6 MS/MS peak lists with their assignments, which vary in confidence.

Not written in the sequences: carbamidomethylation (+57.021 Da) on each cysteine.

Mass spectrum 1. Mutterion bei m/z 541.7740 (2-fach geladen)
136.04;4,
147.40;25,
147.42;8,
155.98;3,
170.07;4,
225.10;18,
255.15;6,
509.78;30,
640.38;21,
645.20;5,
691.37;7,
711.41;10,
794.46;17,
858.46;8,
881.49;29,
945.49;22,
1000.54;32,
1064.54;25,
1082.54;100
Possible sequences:
- HSM(+15.99)APLSAPR (probable)
Calculated monoisotopic mass: 1081.5339 Da; Precursor error: -0.4 ppm
Peaks accounted for:
  225.10 b2
  255.15 y2-NH3
  509.78 prec-CH4SO++
  640.38 y6
  711.41 y7
  794.46 y8-CH4SO
  858.46 y8
  881.49 y9-CH4SO
  945.49 y9
  1082.54 prec

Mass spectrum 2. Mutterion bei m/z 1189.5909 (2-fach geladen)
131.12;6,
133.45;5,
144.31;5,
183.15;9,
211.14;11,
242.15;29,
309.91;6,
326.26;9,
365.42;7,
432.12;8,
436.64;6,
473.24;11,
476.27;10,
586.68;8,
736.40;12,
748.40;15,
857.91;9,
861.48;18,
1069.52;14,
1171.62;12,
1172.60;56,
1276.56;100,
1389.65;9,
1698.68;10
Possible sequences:
- LQPIFDFKLPDNDETETIDK (uncertain)
Peaks accounted for:
  242.15 b2
  473.24 internal PIFD
  476.27 y4
  748.40 internal PIFDFK
  1276.56 y11
  1389.65 y12

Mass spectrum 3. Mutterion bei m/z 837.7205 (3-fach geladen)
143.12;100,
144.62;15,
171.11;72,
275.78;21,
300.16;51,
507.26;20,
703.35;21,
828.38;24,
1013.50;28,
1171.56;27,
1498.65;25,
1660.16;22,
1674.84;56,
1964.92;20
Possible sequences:
- AVEALEQDNFHEDPHADLVM(+15.99)SK (uncertain)
Peaks accounted for:
  143.12 a2
  171.11 b2
  300.16 b3
  507.26 y9++
  828.38 y14++
  1013.50 y9
  1498.65 b13

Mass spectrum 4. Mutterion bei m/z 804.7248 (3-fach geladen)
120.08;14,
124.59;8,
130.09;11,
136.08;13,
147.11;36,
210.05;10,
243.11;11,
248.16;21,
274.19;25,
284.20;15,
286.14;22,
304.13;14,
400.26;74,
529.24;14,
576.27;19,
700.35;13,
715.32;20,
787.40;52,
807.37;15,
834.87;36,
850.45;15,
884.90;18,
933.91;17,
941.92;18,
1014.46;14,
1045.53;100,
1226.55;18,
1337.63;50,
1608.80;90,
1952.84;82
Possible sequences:
- SSFQGHAAEVHCLEDVNAVLTK (probable)
Calculated monoisotopic mass: 2411.1540 Da; Precursor error: -0.6 ppm
Peaks accounted for:
  120.08 imm(F)
  130.09 y1-NH3
  147.11 y1
  248.16 y2
  284.20 internal AVL
  304.13 b3-H2O
  576.27 b11++
  715.32 b7
  1014.46 b10
  1608.80 y14-H2O
  1952.84 b18

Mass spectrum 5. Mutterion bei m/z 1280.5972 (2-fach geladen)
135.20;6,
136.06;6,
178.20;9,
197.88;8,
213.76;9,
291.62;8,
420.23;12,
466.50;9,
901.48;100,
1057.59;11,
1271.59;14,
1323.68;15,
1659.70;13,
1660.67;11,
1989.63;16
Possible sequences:
- EQTEGEYSALEHEGVPGVVECLK (uncertain)
Peaks accounted for:
  420.23 y3
  901.48 y8
  1271.59 prec-H2O++
  1323.68 y12
  1659.70 b15

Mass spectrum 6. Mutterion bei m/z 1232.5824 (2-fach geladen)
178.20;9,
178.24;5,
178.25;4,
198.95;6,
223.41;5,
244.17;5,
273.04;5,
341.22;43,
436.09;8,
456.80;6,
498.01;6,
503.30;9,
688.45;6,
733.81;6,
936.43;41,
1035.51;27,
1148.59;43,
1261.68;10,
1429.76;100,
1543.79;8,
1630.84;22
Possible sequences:
- VLCCDWSNPALLVSGSSDNTLR (probable)
Calculated monoisotopic mass: 2463.1522 Da; Precursor error: -0.8 ppm
Peaks accounted for:
  436.09 internal CCD
  503.30 y4
  936.43 y9
  1035.51 y10
  1148.59 y11
  1261.68 y12
  1429.76 y14
  1543.79 y15
  1630.84 y16

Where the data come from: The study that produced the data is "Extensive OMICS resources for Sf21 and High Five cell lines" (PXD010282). Species in the dataset: Spodoptera frugiperda and Trichoplusia ni. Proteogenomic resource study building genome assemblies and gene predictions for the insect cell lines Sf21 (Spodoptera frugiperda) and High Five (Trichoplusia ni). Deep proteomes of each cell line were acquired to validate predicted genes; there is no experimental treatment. Proteins were subjected to digestion with trypsin. Where isotope peaks gave a fragment's charge, it was converted to its singly charged m/z.